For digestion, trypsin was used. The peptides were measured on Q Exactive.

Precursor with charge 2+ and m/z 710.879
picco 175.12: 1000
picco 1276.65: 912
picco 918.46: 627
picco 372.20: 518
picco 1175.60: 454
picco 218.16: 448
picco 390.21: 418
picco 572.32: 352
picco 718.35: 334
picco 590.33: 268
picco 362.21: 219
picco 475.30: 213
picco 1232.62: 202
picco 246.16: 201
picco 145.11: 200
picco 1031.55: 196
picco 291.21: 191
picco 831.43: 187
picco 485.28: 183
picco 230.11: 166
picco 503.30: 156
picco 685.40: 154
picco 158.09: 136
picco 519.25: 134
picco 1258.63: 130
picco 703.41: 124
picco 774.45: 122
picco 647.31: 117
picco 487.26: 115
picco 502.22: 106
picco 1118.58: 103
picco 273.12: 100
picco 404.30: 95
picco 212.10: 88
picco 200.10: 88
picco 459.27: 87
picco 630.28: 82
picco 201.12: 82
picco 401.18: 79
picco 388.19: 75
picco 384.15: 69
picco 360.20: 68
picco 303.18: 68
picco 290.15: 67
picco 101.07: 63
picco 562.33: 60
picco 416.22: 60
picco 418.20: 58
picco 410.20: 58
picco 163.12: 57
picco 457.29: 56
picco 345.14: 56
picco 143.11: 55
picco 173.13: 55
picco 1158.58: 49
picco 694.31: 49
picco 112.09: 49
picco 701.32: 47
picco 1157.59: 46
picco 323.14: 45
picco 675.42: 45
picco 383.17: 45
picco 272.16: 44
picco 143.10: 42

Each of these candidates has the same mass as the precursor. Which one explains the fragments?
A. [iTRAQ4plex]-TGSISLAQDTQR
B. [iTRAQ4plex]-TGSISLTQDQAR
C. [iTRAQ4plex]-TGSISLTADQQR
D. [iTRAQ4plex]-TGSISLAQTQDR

Result: D, [iTRAQ4plex]-TGSISLAQTQDR. b and y ions matched: 17 for A, 14 for B, 14 for C and 19 for D.

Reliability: 0.99
Marked peaks: 101.07 [imm Q]; 112.09 [imm R-NH3]; 145.11 [tag ion]; 158.09 [y1-NH3+]; 173.13 [int SI-CO]; 175.12 [y1+]; 200.10 [int AQ]; 201.12 [int SI]; 212.10 [int QT-H2O]; 218.16 [a1+]; 230.11 [int QT]; 246.16 [b1+]; 272.16 [int SLA]; 273.12 [y2-NH3+]; 290.15 [y2+]; 303.18 [b2+]; 345.14 [int TQD]; 362.21 [a3+]; 372.20 [b3-H2O+]; 390.21 [b3+]; 401.18 [y3-NH3+]; 416.22 [y7++]; 418.20 [y3+]; 475.30 [a4+]; 485.28 [b4-H2O+]; 502.22 [y4-NH3+]; 503.30 [b4+]; 519.25 [y4+]; 562.33 [a5+]; 572.32 [b5-H2O+]; 590.33 [b5+]; 630.28 [y5-NH3+]; 647.31 [y5+]; 675.42 [a6+]; 685.40 [b6-H2O+]; 701.32 [y6-NH3+]; 703.41 [b6+]; 718.35 [y6+]; 774.45 [b7+]; 831.43 [y7+]; 918.46 [y8+]; 1031.55 [y9+]; 1118.58 [y10+]; 1157.59 [y11-H2O+]; 1158.58 [y11-NH3+]; 1175.60 [y11+]